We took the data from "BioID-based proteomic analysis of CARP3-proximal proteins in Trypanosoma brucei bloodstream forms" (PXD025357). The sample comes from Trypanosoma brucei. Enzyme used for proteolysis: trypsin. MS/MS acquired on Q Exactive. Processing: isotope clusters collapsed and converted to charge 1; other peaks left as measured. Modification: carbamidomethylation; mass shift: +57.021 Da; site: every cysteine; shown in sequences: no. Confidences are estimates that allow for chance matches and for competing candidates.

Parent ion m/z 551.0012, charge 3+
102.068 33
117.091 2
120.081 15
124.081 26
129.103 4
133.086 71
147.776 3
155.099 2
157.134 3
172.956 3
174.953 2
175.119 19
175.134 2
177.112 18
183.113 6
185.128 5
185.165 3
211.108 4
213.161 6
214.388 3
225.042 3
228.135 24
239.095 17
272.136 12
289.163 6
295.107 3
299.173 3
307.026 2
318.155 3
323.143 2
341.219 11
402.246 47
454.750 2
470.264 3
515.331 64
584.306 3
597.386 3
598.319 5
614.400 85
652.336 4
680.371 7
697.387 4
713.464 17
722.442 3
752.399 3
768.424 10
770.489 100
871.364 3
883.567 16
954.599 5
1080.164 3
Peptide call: LNLADAVALGVVLINR, 99%
Modified residues: none
Theoretical neutral mass: 1649.9828 Da
Precursor error: -0.6 ppm
Matched intensity: 63%
Backbone bonds with an ion: 12 of 15
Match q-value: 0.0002
Species: Trypanosoma brucei
Precursor neutral mass: 1649.982 Da
Peak annotations:
102.068 33 ?
117.091 2 ?
120.081 15 ?
124.081 26 ?
129.103 4 ?
133.086 71 ?
147.776 3 ?
155.099 2 ?
157.134 3 internal LA-CO
172.956 3 ?
174.953 2 ?
175.119 19 y1
175.134 2 ?
177.112 18 ?
183.113 6 ?
185.128 5 internal LA
185.165 3 internal VL-CO
211.108 4 b2-NH3
213.161 6 internal VL
214.388 3 ?
225.042 3 ?
228.135 24 b2
239.095 17 ?
272.136 12 y2-NH3
289.163 6 y2
295.107 3 ?
299.173 3 internal NLA
307.026 2 ?
318.155 3 ?
323.143 2 ?
341.219 11 b3
402.246 47 y3
454.750 2 ?
470.264 3 ?
515.331 64 y4
584.306 3 ?
597.386 3 ?
598.319 5 b6
614.400 85 y5
652.336 4 ?
680.371 7 ?
697.387 4 b7
713.464 17 y6
722.442 3 ?
752.399 3 ?
768.424 10 b8
770.489 100 y7
871.364 3 ?
883.567 16 y8
954.599 5 ?
1080.164 3 ?